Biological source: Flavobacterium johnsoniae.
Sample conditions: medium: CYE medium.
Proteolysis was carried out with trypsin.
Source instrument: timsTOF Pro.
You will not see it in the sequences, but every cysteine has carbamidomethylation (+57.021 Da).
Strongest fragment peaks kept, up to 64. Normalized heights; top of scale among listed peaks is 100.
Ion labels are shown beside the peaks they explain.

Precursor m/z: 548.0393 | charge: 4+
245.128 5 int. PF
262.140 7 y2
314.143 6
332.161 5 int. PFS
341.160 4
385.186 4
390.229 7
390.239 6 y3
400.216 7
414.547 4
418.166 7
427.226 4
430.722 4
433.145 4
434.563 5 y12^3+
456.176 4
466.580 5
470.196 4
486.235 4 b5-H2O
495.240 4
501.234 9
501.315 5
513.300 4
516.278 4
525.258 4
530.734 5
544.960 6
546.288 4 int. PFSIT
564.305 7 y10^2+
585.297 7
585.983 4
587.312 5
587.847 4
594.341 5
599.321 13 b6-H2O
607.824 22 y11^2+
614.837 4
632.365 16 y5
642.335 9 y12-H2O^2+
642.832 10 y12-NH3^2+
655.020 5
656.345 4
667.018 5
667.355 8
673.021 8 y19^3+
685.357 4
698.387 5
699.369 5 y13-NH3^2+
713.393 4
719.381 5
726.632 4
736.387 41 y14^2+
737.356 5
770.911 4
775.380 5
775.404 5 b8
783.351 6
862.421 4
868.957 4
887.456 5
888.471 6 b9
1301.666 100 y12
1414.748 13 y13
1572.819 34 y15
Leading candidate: TAPFSITGLSSGSHTIEIKDK, probability 99%
Molecular formula: C96H157N25O33
Calculated monoisotopic mass: 2188.1376 Da
Precursor mass error: -4.3 ppm
Share of listed intensity explained: 60%
Bonds covered: 10 of 20
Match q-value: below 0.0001
Source protein: SprB (sprB, A1E5U5)
Organism: Flavobacterium johnsoniae
Observed mass: 2188.128 Da